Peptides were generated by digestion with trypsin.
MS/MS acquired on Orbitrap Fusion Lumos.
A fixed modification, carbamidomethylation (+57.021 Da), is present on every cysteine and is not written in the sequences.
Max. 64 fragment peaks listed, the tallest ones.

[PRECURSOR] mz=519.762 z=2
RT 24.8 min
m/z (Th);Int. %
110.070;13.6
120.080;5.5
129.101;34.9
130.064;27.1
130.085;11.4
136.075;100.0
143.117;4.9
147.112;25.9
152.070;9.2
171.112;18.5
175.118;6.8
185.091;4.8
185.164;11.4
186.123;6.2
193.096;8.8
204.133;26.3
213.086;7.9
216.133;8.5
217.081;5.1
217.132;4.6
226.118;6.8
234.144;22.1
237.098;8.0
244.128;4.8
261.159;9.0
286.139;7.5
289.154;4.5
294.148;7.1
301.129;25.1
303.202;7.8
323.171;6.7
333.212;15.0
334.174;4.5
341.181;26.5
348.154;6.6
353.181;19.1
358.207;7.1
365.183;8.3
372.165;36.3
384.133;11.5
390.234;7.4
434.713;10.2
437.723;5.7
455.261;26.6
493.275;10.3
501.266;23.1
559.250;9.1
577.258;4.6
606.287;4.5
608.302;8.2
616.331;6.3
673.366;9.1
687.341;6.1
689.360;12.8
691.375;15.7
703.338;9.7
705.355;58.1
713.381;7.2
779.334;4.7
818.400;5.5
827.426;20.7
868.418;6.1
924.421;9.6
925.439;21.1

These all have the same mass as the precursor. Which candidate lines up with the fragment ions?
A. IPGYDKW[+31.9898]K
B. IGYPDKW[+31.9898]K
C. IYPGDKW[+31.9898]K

The answer is B. Number of matched b and y ions: 5 for A, 11 for B and 5 for C.

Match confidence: fairly high
Interpreted peaks: 129.101 [y1-H2O] | 130.085 [y1-NH3] | 136.075 [imm Y] | 143.117 [a2] | 147.112 [y1] | 171.112 [b2] | 334.174 [b3] | 341.181 [int PDK] | 348.154 [y2-NH3] | 353.181 [y5++] | 365.183 [y2] | 434.713 [y6++] | 493.275 [y3] | 559.250 [int PDKW[+31.9898]] | 608.302 [y4] | 687.341 [y5-H2O] | 705.355 [y5] | 868.418 [y6] | 925.439 [y7]